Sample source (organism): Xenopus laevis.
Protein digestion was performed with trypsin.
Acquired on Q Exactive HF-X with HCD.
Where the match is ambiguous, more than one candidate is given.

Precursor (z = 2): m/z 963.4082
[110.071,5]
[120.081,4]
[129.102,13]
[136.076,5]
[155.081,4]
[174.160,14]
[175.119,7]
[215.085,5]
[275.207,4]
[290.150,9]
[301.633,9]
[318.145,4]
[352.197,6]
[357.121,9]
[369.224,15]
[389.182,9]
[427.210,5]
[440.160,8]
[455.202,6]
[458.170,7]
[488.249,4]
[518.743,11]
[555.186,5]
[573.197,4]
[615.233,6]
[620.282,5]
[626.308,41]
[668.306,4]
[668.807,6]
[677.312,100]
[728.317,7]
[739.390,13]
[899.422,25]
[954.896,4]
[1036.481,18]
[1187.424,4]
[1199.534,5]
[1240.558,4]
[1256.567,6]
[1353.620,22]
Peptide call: C[Pyro-carbamidomethyl]VNTDPGYHC[Carbamidomethyl]LPC[Carbamidomethyl]PPR
ID confidence: likely, 70%
Neutral mass: 1924.802 Da
Marked peaks: 110.071 (H immonium); 136.076 (Y immonium); 155.081 (PG internal); 175.119 (y(1)); 215.085 (a(2)); 318.145 (PGY internal); 352.197 (y(3)-NH3); 357.121 (b(3)); 369.224 (y(3)); 440.160 (b(4)-H2O); 455.202 (PGYH internal); 458.170 (b(4)); 518.743 (y(8)++); 555.186 (b(5)-H2O); 573.197 (b(5)); 615.233 (PGYHC[Carbamidomethyl] internal); 626.308 (y(5)); 677.312 (y(11)++); 728.317 (PGYHC[Carbamidomethyl]L internal); 739.390 (y(6)); 899.422 (y(7)); 954.896 (prec-NH3++); 1036.481 (y(8)); 1187.424 (b(10)); 1199.534 (y(9)); 1256.567 (y(10)); 1353.620 (y(11))